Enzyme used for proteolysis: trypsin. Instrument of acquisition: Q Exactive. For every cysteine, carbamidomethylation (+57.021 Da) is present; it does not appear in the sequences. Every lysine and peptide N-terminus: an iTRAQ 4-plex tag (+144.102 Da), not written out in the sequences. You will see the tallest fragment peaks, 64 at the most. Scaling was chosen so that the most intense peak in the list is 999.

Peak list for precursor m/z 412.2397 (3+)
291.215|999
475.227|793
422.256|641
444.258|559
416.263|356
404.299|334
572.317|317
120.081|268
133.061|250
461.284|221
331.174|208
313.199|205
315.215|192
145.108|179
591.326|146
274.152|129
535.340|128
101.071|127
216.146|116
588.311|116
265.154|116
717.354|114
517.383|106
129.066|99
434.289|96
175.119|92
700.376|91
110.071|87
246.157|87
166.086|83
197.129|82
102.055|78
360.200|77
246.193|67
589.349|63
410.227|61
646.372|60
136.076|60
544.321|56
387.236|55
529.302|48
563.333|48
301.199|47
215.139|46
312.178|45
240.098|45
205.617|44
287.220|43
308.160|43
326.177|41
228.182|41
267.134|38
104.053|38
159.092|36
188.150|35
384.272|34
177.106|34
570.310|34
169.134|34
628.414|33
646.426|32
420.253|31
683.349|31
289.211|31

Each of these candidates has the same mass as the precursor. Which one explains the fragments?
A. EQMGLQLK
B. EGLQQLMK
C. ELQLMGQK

The answer is B. Matched b and y ion counts: 3 for A, 8 for B and 3 for C.

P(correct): 99%
Assignments:
ion	m/z
y1+	291.22
y2+	422.26
y3+	535.34
b1+	274.15
b2+	331.17
b3+	444.26
b4+	572.32
b5+	700.38
y4-NH3+	646.37
b5-NH3+	683.35
a1+	246.16
a3+	416.26
a4+	544.32
immonium Q	101.07
immonium E	102.06
immonium M	104.05
tag ion	145.11